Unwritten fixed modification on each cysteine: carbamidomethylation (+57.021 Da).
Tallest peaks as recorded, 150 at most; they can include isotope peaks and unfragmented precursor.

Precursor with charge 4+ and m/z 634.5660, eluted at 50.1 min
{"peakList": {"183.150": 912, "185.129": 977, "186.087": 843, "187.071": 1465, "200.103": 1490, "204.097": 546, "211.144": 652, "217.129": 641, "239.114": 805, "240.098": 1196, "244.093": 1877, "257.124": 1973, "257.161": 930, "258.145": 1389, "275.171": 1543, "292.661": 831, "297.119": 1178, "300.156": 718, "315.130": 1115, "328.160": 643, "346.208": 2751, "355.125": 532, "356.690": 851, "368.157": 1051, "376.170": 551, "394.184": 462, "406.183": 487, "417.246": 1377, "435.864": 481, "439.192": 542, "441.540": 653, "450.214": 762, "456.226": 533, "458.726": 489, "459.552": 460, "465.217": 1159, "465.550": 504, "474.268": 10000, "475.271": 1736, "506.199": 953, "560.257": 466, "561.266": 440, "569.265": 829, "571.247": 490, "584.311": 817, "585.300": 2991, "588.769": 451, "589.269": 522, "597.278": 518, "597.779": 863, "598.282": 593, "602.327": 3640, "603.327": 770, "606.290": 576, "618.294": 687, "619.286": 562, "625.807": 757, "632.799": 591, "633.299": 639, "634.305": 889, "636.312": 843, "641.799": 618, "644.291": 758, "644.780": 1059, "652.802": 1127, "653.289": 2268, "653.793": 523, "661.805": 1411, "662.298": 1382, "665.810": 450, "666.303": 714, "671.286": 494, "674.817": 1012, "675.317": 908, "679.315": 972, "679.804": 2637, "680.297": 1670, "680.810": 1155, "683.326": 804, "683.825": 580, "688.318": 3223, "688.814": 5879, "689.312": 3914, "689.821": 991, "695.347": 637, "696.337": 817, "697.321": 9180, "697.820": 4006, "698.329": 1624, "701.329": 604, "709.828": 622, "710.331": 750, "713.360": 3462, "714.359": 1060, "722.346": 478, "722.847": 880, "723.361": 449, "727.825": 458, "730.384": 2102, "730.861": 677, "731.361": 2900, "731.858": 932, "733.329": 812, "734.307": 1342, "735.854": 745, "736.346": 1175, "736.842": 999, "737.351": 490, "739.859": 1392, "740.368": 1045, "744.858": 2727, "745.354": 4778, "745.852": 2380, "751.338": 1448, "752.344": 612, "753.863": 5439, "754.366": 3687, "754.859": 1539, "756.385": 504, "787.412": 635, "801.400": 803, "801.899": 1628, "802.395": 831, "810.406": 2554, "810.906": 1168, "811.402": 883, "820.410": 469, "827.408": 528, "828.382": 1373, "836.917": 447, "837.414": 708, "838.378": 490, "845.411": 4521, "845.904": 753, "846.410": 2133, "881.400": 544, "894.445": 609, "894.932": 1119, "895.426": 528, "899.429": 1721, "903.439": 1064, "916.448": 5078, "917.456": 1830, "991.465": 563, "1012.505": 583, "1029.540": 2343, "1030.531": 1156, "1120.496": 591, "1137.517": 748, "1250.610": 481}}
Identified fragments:
- internal AL, 185.13
- internal GQ, 186.09
- internal EG, 187.07
- internal QA, 200.10
- b2-H2O, 239.11
- b2-NH3, 240.10
- internal DQ, 244.09
- b2, 257.12
- y2-H2O, 257.16
- y2-NH3, 258.15
- y2, 275.17
- internal EGQ-H2O, 297.12
- internal LAD, 300.16
- internal EGQ, 315.13
- internal QGAA, 328.16
- y3, 346.21
- b6 2+, 376.17
- b3, 394.18
- y4, 417.25
- b11 3+, 441.54
- y9-NH3 2+, 450.21
- y9 2+, 458.73
- b12 3+, 465.22
- b12 3+ isotope, 465.55
- y5, 474.27
- y5 isotope, 475.27
- b4-NH3, 506.20
- b9-H2O 2+, 560.26
- b9 2+, 569.27
- y6-NH3, 585.30
- b10-H2O 2+, 588.77
- b10-H2O 2+ isotope, 589.27
- b10 2+, 597.78
- b10 2+ isotope, 598.28
- y6, 602.33
- y6 isotope, 603.33
- b5-H2O, 618.29
- b5-NH3, 619.29
- b5, 636.31
- b11-H2O 2+, 652.80
- b11-NH3 2+, 653.29
- b11-NH3 2+ isotope, 653.79
- b11 2+, 661.81
- b12-H2O 2+, 688.32
- b12-NH3 2+, 688.81
- b12-NH3 2+ isotope, 689.31
- b12 2+, 697.32
- b12 2+ isotope, 697.82
- y7-NH3, 713.36
- y7-NH3 isotope, 714.36
- y7, 730.38
- b6-H2O, 733.33
- b6-NH3, 734.31
- b13-H2O 2+, 744.86
- b13-NH3 2+, 745.35
- b13-NH3 2+ isotope, 745.85
- b6, 751.34
- b6 isotope, 752.34
- b13 2+, 753.86
- b13 2+ isotope, 754.37
- b14-H2O 2+, 801.40
- b14-NH3 2+, 801.90
- b14-NH3 2+ isotope, 802.40
- b14 2+, 810.41
- b14 2+ isotope, 810.91
- b14 2+ 2nd isotope, 811.40
- y8-H2O, 827.41
- y8-NH3, 828.38
- b15-H2O 2+, 836.92
- b15-NH3 2+, 837.41
- y8, 845.41
- y8 isotope, 846.41
- b16-NH3 2+, 894.93
- b16-NH3 2+ isotope, 895.43
- y9-NH3, 899.43
- b16 2+, 903.44
- y9, 916.45
- y9 isotope, 917.46
- y10-NH3, 1012.51
- y10, 1029.54
- b9-NH3, 1120.50
- b9, 1137.52
Candidate: QQHELDKEEGQALLADQQGAAQK
Estimated confidence: 0.99
Other possibilities: none
Modified residues: none
Precursor error: -0.5 ppm
Intensity explained: 73%
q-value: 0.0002
Taxon: Ramazzottius varieornatus
Residues whose order the peaks leave open: E4-L5, K7-E9, Q22-K23

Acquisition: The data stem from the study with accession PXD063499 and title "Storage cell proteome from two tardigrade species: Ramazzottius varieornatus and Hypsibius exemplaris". The study's record names Ramazzottius varieornatus and Hypsibius exemplaris. The sample: material: storage cells; treatment: starved 48 h. The proteins had been digested by trypsin. Mass spectrometer: Orbitrap Exploris 480. Fragmentation method: HCD.